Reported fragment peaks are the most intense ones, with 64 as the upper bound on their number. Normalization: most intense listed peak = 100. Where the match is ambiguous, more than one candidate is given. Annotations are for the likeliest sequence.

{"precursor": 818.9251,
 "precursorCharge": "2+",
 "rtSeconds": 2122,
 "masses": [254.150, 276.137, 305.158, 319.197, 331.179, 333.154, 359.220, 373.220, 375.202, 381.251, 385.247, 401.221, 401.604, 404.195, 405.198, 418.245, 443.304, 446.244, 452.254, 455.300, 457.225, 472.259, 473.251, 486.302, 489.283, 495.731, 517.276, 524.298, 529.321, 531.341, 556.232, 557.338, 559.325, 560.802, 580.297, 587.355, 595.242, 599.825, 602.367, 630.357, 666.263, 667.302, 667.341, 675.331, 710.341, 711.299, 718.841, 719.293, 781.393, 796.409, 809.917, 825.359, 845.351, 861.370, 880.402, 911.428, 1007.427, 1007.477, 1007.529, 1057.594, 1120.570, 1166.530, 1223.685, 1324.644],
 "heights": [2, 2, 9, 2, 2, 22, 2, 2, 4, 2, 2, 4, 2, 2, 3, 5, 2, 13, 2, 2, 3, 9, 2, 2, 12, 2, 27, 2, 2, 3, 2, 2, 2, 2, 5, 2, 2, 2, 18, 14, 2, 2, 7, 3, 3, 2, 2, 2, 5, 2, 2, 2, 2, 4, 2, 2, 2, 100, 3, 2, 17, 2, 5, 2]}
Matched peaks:
ion	m/z
y(4)	452.254
y(6) +GA	580.297
y(7) +S	667.341
y(8) +N	781.393
y(10) +PE	1007.477
y(11) +L	1120.570
y(13) +GF	1324.644
b(6)	517.276
b(7) +L	630.357
y(10)-NH3^2	495.731
a(6)	489.283
a(7)	602.367
precursor-H2O^2	809.917
internal-AGGF	333.154
internal-GGFL	375.202
internal-PENSGA	556.232
First choice: AIAGGFLPENSGAYAAK, high
PTMs: none
Chemical formula: C74H113N19O23
Theoretical neutral mass: 1635.8257 Da
Error: +6.1 ppm
Matched intensity: 63%
Cleavages seen: 7 of 16
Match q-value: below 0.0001
Taxon: Brucella abortus
Measured neutral mass: 1635.836 Da

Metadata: Biological source: Brucella abortus. The protein sample was treated with trypsin for digestion. Instrument: timsTOF Pro.